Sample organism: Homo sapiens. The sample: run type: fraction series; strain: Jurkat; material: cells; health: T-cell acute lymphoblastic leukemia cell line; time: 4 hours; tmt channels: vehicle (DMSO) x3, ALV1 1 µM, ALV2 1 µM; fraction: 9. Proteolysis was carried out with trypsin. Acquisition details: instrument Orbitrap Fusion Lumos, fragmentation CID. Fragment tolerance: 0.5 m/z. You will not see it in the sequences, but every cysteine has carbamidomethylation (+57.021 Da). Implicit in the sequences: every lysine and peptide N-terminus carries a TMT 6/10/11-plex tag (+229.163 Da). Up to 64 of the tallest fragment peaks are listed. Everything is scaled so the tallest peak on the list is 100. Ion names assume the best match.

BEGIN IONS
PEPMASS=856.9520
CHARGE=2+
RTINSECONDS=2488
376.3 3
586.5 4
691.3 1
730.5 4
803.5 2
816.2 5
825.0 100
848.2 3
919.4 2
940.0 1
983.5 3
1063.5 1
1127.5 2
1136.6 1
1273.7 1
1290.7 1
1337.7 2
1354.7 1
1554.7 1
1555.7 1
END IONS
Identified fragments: 376.3 y1, 586.5 y3, 730.5 y5, 1136.6 y8, 1354.7 y10, 691.3 b4, 983.5 b6, 1127.5 b8, 848.2 parent-H2O^2
Shortlist: {"EAM(ox)NYEGSPIK": 0.90}
Error: +2.2 ppm; Explained intensity: 15%; Cleavages seen: 6 of 10; Protein's organism: Homo sapiens; Peptide ends: one end was not made by the enzyme; Residues whose order the peaks leave open: A2-M3, Y5-E6, G7-S8, P9-I10